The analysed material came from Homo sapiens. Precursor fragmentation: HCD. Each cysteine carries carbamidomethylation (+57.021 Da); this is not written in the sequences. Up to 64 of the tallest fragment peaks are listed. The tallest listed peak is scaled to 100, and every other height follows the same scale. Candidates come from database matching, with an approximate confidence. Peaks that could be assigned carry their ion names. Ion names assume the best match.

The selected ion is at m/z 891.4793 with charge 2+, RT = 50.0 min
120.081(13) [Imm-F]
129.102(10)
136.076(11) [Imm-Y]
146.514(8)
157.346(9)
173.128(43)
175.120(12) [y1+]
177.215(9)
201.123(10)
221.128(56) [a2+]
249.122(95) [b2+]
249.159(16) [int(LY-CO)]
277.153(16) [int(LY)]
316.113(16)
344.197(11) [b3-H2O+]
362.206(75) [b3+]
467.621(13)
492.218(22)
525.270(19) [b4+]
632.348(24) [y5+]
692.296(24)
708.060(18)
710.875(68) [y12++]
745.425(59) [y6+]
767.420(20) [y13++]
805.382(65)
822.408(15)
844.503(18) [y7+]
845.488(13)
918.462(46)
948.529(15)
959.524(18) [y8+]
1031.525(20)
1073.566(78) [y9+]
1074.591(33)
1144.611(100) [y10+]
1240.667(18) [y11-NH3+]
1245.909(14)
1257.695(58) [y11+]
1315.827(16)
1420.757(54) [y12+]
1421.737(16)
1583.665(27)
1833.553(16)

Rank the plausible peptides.
TFLYLANDVIQNSKR
Conf.: firm, 99%

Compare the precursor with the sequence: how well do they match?
m/z calculated: 891.4809. Resulting error: -1.8 ppm.

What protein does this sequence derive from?
Regulation of nuclear pre-mRNA domain-containing protein 1B (RPRD1B, Q9NQG5), residues 58 to 72; the same sequence is also encoded elsewhere (other genes: 1).

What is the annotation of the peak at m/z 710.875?
m/z 710.875 is due to y12++, that is, the last 12 residues (YLANDVIQNSKR), charge 2+.

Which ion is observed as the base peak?
The identity of the m/z 1144.611 peak is y10+: the last 10 residues (ANDVIQNSKR), charge 1+.